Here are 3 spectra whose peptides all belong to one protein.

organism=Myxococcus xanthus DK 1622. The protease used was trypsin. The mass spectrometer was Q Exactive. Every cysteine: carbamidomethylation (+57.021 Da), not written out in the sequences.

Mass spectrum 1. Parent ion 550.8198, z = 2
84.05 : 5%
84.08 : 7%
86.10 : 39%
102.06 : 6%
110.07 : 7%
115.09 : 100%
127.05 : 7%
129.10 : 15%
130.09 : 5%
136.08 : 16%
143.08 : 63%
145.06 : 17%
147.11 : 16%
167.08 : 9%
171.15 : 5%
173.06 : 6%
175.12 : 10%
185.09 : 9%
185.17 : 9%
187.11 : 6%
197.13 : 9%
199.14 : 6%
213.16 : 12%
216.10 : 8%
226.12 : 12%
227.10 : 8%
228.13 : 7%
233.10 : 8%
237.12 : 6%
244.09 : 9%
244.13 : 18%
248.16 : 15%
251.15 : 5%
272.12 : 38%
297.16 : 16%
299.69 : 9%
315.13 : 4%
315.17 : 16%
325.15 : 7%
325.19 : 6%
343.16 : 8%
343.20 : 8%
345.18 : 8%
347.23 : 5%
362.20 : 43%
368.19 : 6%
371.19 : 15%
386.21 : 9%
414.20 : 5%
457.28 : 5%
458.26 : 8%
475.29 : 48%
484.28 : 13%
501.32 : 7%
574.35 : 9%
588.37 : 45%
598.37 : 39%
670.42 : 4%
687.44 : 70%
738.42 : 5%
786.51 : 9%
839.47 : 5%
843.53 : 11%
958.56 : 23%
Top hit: AAN[Deamidated]GVVIINTK, 99%
Fragment ions:
y1 +K 147.11
y2 +T 248.16
y3 +N 362.20
y4 +I 475.29
y5 +I 588.37
y6 +V 687.44
y7 +V 786.51
y8 +G 843.53
y9 +N[Deamidated] 958.56
b2 +AA 143.08
b4 +N[Deamidated]G 315.13
b5 +V 414.20
y1-H2O 129.10
y1-NH3 130.09
y3-NH3 345.18
y4-H2O 457.28
y4-NH3 458.26
y6-NH3 670.42
a2 115.09
N[Deamidated]G-CO internal 145.06
VV-CO internal 171.15
N[Deamidated]G internal 173.06
VI-CO internal 185.17
VV internal 199.14
VI internal 213.16
NT internal 216.10
IN internal 228.13
AN[Deamidated]G internal 244.09
N[Deamidated]GV internal 272.12
AN[Deamidated]GV internal 343.16
N[Deamidated]GVV internal 371.19
imm. K-NH3 84.08
imm. L/I 86.10

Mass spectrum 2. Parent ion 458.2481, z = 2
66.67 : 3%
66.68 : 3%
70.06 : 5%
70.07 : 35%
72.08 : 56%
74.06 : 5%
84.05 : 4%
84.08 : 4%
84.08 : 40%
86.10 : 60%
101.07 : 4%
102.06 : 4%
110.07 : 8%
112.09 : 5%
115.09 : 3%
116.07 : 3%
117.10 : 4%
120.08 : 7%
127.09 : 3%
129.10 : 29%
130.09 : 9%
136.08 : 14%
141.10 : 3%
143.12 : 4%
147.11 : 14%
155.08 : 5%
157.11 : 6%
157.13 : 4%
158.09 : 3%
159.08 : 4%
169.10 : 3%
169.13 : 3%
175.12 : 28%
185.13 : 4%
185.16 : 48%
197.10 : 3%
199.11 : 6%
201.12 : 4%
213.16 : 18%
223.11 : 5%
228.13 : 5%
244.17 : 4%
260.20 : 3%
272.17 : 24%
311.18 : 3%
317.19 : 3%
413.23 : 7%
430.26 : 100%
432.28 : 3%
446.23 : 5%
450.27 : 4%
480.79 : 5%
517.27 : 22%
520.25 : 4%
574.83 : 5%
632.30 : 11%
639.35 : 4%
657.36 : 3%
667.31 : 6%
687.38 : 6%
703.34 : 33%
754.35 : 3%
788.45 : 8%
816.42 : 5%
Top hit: VLAN[Deamidated]AGVDR, 99%
Fragment ions:
y1 +R 175.12
y4 +GVD 446.23
y5 +A 517.27
y6 +N[Deamidated] 632.30
y7 +A 703.34
y8 +L 816.42
b2 +VL 213.16
y1-H2O 157.11
y1-NH3 158.09
a2 185.16
AGV internal 228.13
imm. V 72.08
imm. L/I 86.10
imm. R-NH3 112.09

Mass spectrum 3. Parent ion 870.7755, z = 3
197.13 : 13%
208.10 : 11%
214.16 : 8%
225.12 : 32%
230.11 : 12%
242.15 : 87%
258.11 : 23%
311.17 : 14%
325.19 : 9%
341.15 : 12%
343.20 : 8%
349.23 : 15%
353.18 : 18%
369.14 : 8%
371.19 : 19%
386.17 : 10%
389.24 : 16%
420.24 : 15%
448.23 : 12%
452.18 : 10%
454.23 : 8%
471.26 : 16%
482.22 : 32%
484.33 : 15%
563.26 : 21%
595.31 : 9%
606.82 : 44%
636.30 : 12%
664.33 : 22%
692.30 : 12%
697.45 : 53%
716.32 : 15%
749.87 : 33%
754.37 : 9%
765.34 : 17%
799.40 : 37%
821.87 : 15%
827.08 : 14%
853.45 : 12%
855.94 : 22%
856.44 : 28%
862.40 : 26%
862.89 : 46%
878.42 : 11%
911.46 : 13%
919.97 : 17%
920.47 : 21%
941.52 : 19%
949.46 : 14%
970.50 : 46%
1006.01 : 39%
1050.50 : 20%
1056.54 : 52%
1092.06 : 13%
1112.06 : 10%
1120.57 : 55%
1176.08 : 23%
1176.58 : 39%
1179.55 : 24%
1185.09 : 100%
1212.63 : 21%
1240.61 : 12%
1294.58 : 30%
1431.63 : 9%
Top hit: IQEGATATQIVGNDGVDEN[Deamidated]GRPIVR, 99%
Fragment ions:
y4 484.33
y6 +GR 697.45
y6²⁺ 349.23
y8 +EN[Deamidated] 941.52
y8²⁺ 471.26
y9 +D 1056.54
y11 +GV 1212.63
y11²⁺ 606.82
y12²⁺ +D 664.33
y14²⁺ +GN 749.87
y15²⁺ +V 799.40
y16²⁺ +I 855.94
y17²⁺ +Q 919.97
y18²⁺ +T 970.50
y19²⁺ +A 1006.01
y21²⁺ +AT 1092.06
y22²⁺ +G 1120.57
y23²⁺ +E 1185.09
b2 +IQ 242.15
b3 +E 371.19
y17-NH3²⁺ 911.46
y22-NH3²⁺ 1112.06
y23-H2O²⁺ 1176.08
y23-NH3²⁺ 1176.58
y24-NH3²⁺ 1240.61
b2-NH3 225.12
b3-H2O 353.18
b5-NH3 482.22
b8-H2O 754.37
a2 214.16
a3 343.20
TQ internal 230.11
QE internal 258.11
QEGA internal 386.17
y16²⁺ 13C 856.44
y17²⁺ 13C 920.47

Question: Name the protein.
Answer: TonB-dependent receptor (MXAN_4746, Q1D365).

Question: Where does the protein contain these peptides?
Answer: AANGVVIINTK (228-238), VLANAGVDR (451-459), IQEGATATQIVGNDGVDENGRPIVR (776-800).

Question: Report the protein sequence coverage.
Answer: Together they cover 45 out of 956 residues (5%).